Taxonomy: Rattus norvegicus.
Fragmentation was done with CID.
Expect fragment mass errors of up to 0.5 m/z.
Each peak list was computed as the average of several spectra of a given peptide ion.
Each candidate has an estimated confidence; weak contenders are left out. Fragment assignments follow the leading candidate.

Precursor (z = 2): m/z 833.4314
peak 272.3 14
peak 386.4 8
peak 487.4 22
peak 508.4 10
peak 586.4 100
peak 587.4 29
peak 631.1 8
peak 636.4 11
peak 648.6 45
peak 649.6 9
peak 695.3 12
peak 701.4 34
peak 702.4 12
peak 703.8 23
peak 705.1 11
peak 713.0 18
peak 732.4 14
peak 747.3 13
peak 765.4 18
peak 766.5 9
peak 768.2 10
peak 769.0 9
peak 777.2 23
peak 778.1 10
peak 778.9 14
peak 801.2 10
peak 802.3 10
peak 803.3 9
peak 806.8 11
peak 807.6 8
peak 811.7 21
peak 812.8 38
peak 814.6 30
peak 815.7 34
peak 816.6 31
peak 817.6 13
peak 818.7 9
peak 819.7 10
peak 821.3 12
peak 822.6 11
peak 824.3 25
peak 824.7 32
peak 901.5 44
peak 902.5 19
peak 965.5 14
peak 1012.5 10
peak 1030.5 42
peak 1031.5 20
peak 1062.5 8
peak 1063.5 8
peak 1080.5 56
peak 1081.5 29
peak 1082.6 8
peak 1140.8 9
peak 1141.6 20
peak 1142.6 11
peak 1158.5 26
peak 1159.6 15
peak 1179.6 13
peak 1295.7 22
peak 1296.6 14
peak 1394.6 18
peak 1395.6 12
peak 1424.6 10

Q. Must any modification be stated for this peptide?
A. No modification to report.

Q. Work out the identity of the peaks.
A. 272.3 (y2+); 386.4 (y3+); 487.4 (y4+); 508.4 (b4+); 586.4 (y5+); 587.4 (y5+ iso1); 636.4 (b5+); 648.6 (y11++); 701.4 (y6+); 702.4 (y6+ iso1); 713.0 (y12++); 747.3 (b6-H2O+); 765.4 (b6+); 766.5 (b6+ iso1); 777.2 (y13++); 814.6 (y7+); 824.7 (p-H2O++); 901.5 (y8+); 902.5 (y8+ iso1); 965.5 (b8+); 1012.5 (y9-H2O+); 1030.5 (y9+); 1031.5 (y9+ iso1); 1062.5 (b9-H2O+); 1063.5 (b9-NH3+); 1080.5 (b9+); 1081.5 (b9+ iso1); 1141.6 (y10-NH3+); 1142.6 (y10-NH3+ iso1); 1158.5 (y10+); 1159.6 (y10+ iso1); 1179.6 (b10+); 1295.7 (y11+); 1296.6 (y11+ iso1); 1394.6 (b12+); 1395.6 (b12+ iso1); 1424.6 (y12+)

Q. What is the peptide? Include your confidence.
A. IKEHQESLDVTNPR
Estimated confidence: 99%